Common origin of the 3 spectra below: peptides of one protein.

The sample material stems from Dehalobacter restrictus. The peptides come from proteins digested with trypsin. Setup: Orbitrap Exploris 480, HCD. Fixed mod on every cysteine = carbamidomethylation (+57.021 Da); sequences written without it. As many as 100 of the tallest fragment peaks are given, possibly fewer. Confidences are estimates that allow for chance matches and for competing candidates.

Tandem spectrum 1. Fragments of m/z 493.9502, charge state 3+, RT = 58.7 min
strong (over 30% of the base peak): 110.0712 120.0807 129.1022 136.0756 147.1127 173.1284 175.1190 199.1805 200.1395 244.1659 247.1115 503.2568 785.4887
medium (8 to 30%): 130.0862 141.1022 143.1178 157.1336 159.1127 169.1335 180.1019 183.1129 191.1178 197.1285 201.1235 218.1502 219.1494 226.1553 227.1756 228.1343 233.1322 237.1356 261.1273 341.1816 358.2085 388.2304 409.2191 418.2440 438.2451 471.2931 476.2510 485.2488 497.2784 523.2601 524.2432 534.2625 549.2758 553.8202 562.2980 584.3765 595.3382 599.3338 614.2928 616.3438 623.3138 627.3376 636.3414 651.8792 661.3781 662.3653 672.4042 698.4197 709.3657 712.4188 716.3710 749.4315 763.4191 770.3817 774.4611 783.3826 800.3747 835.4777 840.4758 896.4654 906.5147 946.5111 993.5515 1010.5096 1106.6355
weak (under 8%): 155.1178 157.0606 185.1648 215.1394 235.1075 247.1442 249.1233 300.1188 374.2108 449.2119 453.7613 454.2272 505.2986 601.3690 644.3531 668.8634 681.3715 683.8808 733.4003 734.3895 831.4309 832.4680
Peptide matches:
* LLM(+15.99)LSAHNILNPK	almost certain, 99%
What each peak is:
- 199.1805: a2
- 244.1659: y2
- 129.1022: y1-H2O
- 110.0712: Imm-H
- 147.1127: y1
- 358.2085: y3
- 627.3376: y11++
- 227.1756: b2
- 130.0862: y1-NH3
- 698.4197: y6
- 993.5515: y9
- 553.8202: y10++
- 595.3382: y11-CH4SO++
- 497.2784: y9++
- 418.2440: y7++
- 835.4777: y7
- 226.1553: y2-H2O
- 471.2931: y4
- 341.1816: y3-NH3
- 906.5147: y8
- 896.4654: b8
- 651.8792: y12-CH4SO++
- 584.3765: y5
- 1106.6355: y10
- 453.7613: y8++
- 683.8808: y12++
- 374.2108: b3
- 832.4680: b8-CH4SO
Looks chimeric with: AFFVDYAR (2+), giving y1 175.1190, y3 409.2191, y4 524.2432, y5 623.3138, y6 770.3817

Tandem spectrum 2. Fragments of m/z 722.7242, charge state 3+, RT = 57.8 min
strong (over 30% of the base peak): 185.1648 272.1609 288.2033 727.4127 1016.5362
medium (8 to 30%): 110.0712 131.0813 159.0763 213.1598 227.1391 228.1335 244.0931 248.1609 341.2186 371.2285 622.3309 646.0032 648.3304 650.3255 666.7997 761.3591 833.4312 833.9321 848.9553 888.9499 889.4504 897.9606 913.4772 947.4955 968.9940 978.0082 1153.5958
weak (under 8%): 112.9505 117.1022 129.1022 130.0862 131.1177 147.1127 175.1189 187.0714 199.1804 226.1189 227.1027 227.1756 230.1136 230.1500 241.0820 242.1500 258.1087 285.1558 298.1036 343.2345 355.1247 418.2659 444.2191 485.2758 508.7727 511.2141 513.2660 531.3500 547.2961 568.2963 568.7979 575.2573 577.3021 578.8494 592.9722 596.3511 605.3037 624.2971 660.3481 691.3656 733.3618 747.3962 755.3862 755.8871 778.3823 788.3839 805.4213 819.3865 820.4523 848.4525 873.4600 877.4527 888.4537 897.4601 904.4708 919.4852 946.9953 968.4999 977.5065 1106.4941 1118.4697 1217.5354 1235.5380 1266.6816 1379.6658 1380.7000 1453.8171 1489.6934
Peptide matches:
* VLQEGGEPAECRPVLLGITK	almost certain, 99%
What each peak is:
- 185.1648: a2
- 727.4127: y13++
- 848.9553: y16++
- 913.4772: y17++
- 213.1598: b2
- 248.1609: y2
- 968.9940: y18-NH3++
- 341.2186: b3
- 244.0931: internal EGG
- 978.0082: y18++ iso1
- 418.2659: y4
- 129.1022: y1-H2O
- 147.1127: y1
- 904.4708: y17-H2O++
- 977.5065: y18++
- 1453.8171: y13
- 820.4523: y15++
- 230.1500: y2-H2O
- 130.0862: y1-NH3
- 968.4999: y18-H2O++
- 578.8494: y10++
- 531.3500: y5
- 343.2345: y3-H2O
Looks chimeric with: SAIVQGVENLHPATVSASDLR (3+), giving b2 159.0763, y1 175.1189, b3 272.1609, y2 288.2033, b4 371.2285, y6 648.3304, y7 747.3962, y8 848.4525, y9 919.4852, y10 1016.5362, y11 1153.5958, y12 1266.6816

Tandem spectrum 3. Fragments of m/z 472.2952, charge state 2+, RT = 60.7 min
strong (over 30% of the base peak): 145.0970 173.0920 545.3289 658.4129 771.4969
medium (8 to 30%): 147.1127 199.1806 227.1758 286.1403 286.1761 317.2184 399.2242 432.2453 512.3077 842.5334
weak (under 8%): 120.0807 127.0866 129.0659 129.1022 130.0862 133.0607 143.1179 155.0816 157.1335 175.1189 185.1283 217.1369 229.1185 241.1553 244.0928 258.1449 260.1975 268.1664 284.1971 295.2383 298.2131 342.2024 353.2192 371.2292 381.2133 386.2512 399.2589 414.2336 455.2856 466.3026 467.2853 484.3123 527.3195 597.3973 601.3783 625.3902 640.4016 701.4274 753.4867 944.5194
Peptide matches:
* TALLLDGIK	almost certain, 99%
What each peak is:
- 145.0970: a2
- 173.0920: b2
- 771.4969: y7
- 658.4129: y6
- 545.3289: y5
- 317.2184: y3
- 432.2453: y4
- 399.2242: internal LLDG
- 199.1806: internal LL-CO
- 147.1127: y1
- 286.1761: b3
- 286.1403: internal LDG
- 227.1758: internal LL
- 842.5334: y8
- 157.1335: internal AL-CO
- 129.1022: y1-H2O
- 130.0862: y1-NH3
- 185.1283: internal AL
- 260.1975: y2
- 527.3195: y5-H2O
- 268.1664: b3-H2O
- 342.2024: internal LLD
- 753.4867: y7-H2O
- 414.2336: y4-H2O
- 155.0816: b2-H2O
- 399.2589: b4
- 455.2856: internal LLLD
- 640.4016: y6-H2O
- 229.1185: internal LD
- 298.2131: internal ALL
- 386.2512: y7++

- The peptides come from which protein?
  DNA-directed RNA polymerase subunit beta' (rpoC, A0A857DFG1).

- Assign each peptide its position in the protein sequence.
  LLMLSAHNILNPK (471-483), TALLLDGIK (591-599), VLQEGGEPAECRPVLLGITK (1059-1078).

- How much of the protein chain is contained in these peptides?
  Residues covered: 42; residues in the protein: 1150; coverage: 4%.